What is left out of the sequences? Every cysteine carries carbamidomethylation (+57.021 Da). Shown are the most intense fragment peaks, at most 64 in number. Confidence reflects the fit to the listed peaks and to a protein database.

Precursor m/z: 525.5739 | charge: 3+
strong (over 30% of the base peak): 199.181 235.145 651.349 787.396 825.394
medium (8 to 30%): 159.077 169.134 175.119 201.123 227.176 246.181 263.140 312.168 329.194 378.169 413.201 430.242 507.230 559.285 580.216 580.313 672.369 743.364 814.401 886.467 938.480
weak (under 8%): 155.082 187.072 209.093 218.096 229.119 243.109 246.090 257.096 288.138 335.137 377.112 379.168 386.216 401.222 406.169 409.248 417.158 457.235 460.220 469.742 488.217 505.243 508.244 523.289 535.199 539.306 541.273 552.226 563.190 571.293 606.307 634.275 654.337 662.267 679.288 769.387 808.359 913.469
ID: DASCEVVAHVATCR [fairly high]
Formula: C62H103N21O23S2
Precursor error: +1.4 ppm
Cleavages seen: 7 of 13
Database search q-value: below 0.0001
From protein: Dumpy (692894, A0A8R2QU45)
Taxon: Bombyx mori
Neutral mass: 1573.700 Da
Order taken from the database: D1-A2, S3-C4, E5-V6, V10-C13
Identified fragments:
* 159.077 = a2
* 175.119 = y1
* 187.072 = b2
* 457.235 = y8++
* 571.293 = y10++
* 606.307 = y5
* 743.364 = y6
* 814.401 = y7
* 913.469 = y8
Further peaks fit a co-eluting peptide: YVDIETPGR/2 at m/z 525.27, with b2 263.140, y3 329.194, b3 378.169, y4 430.242, y5 559.285, y6 672.369, y7 787.396, y8 886.467

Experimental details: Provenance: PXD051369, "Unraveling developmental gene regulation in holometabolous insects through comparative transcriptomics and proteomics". The biological source of the sample is Bombyx mori. Sample conditions: material: whole animal; time: pupa, day 3 post-pupation; stage: pupa. The enzyme used for digestion was trypsin. Recorded with HCD fragmentation (instrument: Orbitrap Exploris 480).